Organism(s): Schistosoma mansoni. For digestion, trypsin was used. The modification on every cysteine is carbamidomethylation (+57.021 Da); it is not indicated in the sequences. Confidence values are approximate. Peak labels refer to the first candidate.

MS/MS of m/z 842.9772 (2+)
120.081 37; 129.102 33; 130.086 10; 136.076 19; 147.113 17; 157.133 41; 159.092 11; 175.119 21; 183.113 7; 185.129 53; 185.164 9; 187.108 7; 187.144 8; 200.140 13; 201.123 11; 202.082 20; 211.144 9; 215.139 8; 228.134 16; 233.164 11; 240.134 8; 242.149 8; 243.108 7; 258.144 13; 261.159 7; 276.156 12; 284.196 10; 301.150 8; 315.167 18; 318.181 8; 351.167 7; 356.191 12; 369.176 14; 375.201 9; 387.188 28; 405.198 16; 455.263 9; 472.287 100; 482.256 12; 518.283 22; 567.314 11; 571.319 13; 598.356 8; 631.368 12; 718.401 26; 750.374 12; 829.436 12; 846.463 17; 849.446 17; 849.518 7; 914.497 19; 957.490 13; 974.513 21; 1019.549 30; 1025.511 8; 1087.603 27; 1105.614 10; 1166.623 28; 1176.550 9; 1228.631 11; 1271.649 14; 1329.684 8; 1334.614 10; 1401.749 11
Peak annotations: 147.113 [y1 +K], 276.156 [y2 +E], 405.198 [y3 +E], 518.283 [y4 +I], 631.368 [y5 +L], 718.401 [y6 +S], 846.463 [y7 +Q], 974.513 [y8 +Q], 1087.603 [y9 +L], 1401.749 [y12 +SNL], 185.129 [b2 +AL], 284.196 [b3 +V], 598.356 [b6 +SNL], 129.102 [y1-H2O], 130.086 [y1-NH3], 258.144 [y2-H2O], 387.188 [y3-H2O], 829.436 [y7-NH3], 957.490 [y8-NH3], 157.133 [a2], 301.150 [internal-VSN], 315.167 [internal-SNL]
Peptide call: ALVSNLLQQSLIEEK (confidence 0.99)
PTMs: none | Elemental formula: C74H129N19O25 | Cleavages seen: 11 of 14 | Precursor neutral mass: 1683.940 Da | Order not fixed by the main ion series: A1-L2, S4-L6